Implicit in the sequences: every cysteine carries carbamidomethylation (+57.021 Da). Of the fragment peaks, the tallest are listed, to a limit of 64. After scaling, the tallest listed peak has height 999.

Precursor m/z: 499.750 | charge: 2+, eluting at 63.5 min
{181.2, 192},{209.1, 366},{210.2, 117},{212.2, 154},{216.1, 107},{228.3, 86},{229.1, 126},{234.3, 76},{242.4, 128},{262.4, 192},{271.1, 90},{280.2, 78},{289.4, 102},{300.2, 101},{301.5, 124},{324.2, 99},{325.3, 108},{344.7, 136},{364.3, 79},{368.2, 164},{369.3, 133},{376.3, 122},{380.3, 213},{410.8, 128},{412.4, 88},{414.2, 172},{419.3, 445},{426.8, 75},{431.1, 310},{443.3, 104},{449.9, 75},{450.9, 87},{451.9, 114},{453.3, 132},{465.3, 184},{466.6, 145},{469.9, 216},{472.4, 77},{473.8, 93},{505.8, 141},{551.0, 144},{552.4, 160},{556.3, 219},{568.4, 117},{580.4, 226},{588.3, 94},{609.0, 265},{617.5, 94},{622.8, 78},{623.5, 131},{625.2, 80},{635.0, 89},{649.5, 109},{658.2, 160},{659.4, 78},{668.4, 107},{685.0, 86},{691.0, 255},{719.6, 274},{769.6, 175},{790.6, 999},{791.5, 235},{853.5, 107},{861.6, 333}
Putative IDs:
- HAAYHPFR, probability 0.99
Modifications: none
Chemical formula: C47H63N15O10
Calculated mass: 997.4882 Da
Matched intensity: 37%
Backbone bonds with an ion: 5 of 7
Protein's organism: Homo sapiens
Measured neutral mass: 997.485 Da
Specificity: one end was not made by the enzyme
Residues whose order the peaks leave open: P6-R8
What each peak is:
181.2 → a2
209.1 → b2
280.2 → b3
419.3 → y3
431.1 → y7++
443.3 → b4
556.3 → y4
580.4 → b5
719.6 → y5
790.6 → y6
791.5 → y6 isotope
861.6 → y7

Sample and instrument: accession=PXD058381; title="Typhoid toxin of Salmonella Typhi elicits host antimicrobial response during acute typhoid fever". Sample: Homo sapiens. Recorded for this sample: material: blood plasma, immunodepleted of 14 abundant proteins. Protein digestion was performed with trypsin. Tandem mass spectra were obtained on LTQ Orbitrap Elite by means of CID fragmentation. Fragment m/z values are accurate only to about 0.5.